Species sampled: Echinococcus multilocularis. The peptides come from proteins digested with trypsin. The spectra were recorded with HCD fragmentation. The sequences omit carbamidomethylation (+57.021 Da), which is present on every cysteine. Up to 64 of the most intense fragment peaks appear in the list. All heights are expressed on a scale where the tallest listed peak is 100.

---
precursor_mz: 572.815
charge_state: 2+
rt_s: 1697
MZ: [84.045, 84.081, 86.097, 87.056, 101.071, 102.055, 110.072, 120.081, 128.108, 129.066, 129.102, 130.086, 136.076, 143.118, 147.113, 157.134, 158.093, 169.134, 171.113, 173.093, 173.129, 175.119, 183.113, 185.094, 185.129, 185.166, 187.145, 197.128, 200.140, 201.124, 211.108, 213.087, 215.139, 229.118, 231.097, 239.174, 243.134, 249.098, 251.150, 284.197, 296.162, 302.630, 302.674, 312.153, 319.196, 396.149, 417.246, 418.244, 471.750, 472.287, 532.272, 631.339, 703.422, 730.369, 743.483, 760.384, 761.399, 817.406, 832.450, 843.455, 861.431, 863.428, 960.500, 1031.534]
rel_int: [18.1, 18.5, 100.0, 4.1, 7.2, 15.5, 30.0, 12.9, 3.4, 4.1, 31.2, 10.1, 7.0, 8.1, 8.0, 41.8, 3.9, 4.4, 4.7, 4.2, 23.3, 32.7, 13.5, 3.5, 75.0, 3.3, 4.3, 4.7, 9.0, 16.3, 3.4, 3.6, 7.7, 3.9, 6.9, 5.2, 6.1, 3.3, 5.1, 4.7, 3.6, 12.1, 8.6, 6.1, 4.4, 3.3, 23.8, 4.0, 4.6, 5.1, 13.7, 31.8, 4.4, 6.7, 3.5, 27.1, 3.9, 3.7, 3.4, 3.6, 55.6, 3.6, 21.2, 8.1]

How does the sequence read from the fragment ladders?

Neutral precursor mass: 1143.615 Da, from m/z 572.815 at charge 2+.

Beginning at water plus a proton (19.018), read the y ions from the C-terminus:
y1 175.119: +156.101 = R
y3 417.246: +242.127 = perhaps E + L/I, or K + N (order unknown)
y4 532.272: +115.026 = D
y5 631.339: +99.067 = V
y6 760.384: +129.045 = E
y7 861.431: +101.047 = T
y8 960.500: +99.069 = V
y9 1031.534: +71.034 = A
Going from the last y ion to the whole peptide (MH+): 113.09 = L/I

b ladder, starting at 1.007 for a proton, read from the N-terminus:
b2 185.129: +184.122 = perhaps A + L/I (order unknown)
b3 284.197: +99.068 = V

Sequence with mass gaps: LAVTEVD[242.127]R. L stands for leucine or isoleucine, which have the same mass.

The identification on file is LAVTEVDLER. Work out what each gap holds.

LE weighs 242.127, for the gap of 242.127.
Its calculated mass is 1143.614 Da, and the precursor gives 1143.615.

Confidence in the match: very high, 99%
Marked peaks: 86.10 (L/I immonium), 185.13 (b2), 861.43 (y7), 157.13 (a2), 175.12 (y1), 631.34 (y5), 760.38 (y6), 417.25 (y3), 173.13 (int(VT-CO)), 960.50 (y8), 84.05 (E-H2O immonium), 201.12 (int(VT)), 102.06 (E immonium), 532.27 (y4), 183.11 (int(VT-H2O)), 143.12 (int(AV-CO)), 1031.53 (y9), 215.14 (int(LE-CO)), 231.10 (int(TE)), 243.13 (int(LE)), 171.11 (int(AV)), 284.20 (b3), 471.75 (y8-H2O++), 158.09 (y1-NH3), 229.12 (int(EV)), 213.09 (int(TE-H2O)), 211.11 (int(EV-H2O))